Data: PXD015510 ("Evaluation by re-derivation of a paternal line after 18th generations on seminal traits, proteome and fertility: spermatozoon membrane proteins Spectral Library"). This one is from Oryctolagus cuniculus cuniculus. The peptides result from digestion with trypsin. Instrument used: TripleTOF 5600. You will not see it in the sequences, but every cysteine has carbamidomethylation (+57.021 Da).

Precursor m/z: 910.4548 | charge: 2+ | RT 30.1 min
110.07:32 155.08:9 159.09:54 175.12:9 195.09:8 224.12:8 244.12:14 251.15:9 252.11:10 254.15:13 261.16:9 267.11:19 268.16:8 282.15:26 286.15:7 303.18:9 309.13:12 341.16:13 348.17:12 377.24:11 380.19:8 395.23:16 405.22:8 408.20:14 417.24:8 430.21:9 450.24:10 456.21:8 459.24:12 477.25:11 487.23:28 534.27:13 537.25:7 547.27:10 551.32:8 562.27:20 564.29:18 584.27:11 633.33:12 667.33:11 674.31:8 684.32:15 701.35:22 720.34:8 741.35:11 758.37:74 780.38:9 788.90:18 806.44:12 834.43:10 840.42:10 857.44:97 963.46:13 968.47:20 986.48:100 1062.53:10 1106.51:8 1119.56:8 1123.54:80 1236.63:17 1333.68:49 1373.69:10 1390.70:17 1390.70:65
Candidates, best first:
#1 SGVWGPLHEVGHNFQR [0.99]
Elemental formula: C82H118N26O22; Calculated mass: 1818.8914 Da; Explained intensity: 79%; Bond coverage: 13 of 15; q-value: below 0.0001; Protein: Peptidase M60 domain-containing protein (A0A5F9CVN8); Protein's organism: Oryctolagus cuniculus; Measured neutral mass: 1818.895 Da; Order not fixed by the main ion series: S1-V3
Labelled peaks:
110.07 32 H immonium
155.08 9 GP internal
159.09 54 W immonium
175.12 9 y1
195.09 8 GH internal
224.12 8 HN-CO internal
244.12 14 unknown
251.15 9 unknown
252.11 10 HN internal
254.15 13 unknown
261.16 9 unknown
267.11 19 HE internal
268.16 8 unknown
282.15 26 unknown
286.15 7 y2-NH3
303.18 9 y2
309.13 12 GHN internal
341.16 13 unknown
348.17 12 unknown
377.24 11 unknown
380.19 8 LHE internal
395.23 16 unknown
405.22 8 unknown
408.20 14 unknown
417.24 8 unknown
430.21 9 b4
450.24 10 y3
456.21 8 unknown
459.24 12 a5
477.25 11 PLHE internal
487.23 28 b5
534.27 13 unknown
537.25 7 unknown
547.27 10 y4-NH3
551.32 8 unknown
562.27 20 y9 2+
564.29 18 y4
584.27 11 unknown
633.33 12 PLHEVG internal
667.33 11 y11 2+
674.31 8 unknown
684.32 15 y5-NH3
701.35 22 y5
720.34 8 unknown
741.35 11 y6-NH3
758.37 74 y6
780.38 9 y13-NH3 2+
788.90 18 y13 2+
806.44 12 unknown
834.43 10 b8
840.42 10 y7-NH3
857.44 97 y7
963.46 13 b9
968.47 20 y8-H2O
986.48 100 y8
1062.53 10 b10
1106.51 8 y9-NH3
1119.56 8 b11
1123.54 80 y9
1236.63 17 y10
1333.68 49 y11
1373.69 10 y12-NH3
1390.70 17 unknown
1390.70 65 y12